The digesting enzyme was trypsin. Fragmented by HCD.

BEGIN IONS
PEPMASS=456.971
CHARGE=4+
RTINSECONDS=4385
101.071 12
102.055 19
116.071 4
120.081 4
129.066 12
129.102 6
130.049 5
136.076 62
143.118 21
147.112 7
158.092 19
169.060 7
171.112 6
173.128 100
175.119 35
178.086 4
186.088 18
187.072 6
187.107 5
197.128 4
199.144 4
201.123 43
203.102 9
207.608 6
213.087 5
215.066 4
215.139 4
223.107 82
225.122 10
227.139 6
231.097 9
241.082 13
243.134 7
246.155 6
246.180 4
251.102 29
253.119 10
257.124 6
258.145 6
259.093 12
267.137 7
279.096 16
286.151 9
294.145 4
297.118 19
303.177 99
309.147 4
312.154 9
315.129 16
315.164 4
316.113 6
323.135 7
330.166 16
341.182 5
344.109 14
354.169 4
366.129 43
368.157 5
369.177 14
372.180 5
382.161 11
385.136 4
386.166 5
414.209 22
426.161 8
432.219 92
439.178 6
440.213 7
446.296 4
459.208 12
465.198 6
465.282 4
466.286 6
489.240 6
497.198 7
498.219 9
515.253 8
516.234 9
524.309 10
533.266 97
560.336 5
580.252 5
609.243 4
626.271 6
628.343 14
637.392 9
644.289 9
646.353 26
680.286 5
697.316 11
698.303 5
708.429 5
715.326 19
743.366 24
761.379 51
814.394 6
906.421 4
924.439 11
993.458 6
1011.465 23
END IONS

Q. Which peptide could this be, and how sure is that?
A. {"SLEEGQAVSYDLTEGAR": "secure, 99%"}

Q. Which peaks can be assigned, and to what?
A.
101.07: immonium Q
102.06: immonium E
129.07: int(GA)
136.08: immonium Y
143.12: int(AV-CO)
158.09: y_1-NH3
169.06: int(EG-H2O)
171.11: int(AV)
173.13: a_2
175.12: y_1
186.09: int(GQ)
187.07: int(EG)
187.11: int(VS)
197.13: int(LT-H2O)
201.12: b_2
203.10: int(TE-CO)
207.61: y_4-H2O²⁺
213.09: int(TE-H2O)
215.14: int(LT)
223.11: int(SY-CO)
225.12: int(LE-H2O)
231.10: int(TE)
241.08: int(EE-H2O)
243.13: int(LE)
246.16: y_2
251.10: int(SY)
257.12: int(GQA)
258.15: int(AVS)
259.09: int(EE)
267.14: y_5²⁺
279.10: int(YD)
286.15: y_3-NH3
297.12: int(EGQ-H2O)
303.18: y_3
312.15: b_3-H2O
315.13: int(EGQ)
315.16: y_6-NH3²⁺
316.11: int(EEG)
330.17: b_3
366.13: int(SYD)
386.17: int(EGQA)
414.21: y_4-H2O
432.22: y_4
459.21: b_4
465.20: int(VSYD)
498.22: b_5-H2O
515.25: y_5-H2O
516.23: b_5
533.27: y_5
626.27: b_6-H2O
628.34: y_6-H2O
644.29: b_6
646.35: y_6
697.32: b_7-H2O
698.30: b_7-NH3
715.33: b_7
743.37: y_7-H2O
761.38: y_7
814.39: b_8
924.44: y_8
993.46: y_9-H2O
1011.47: y_9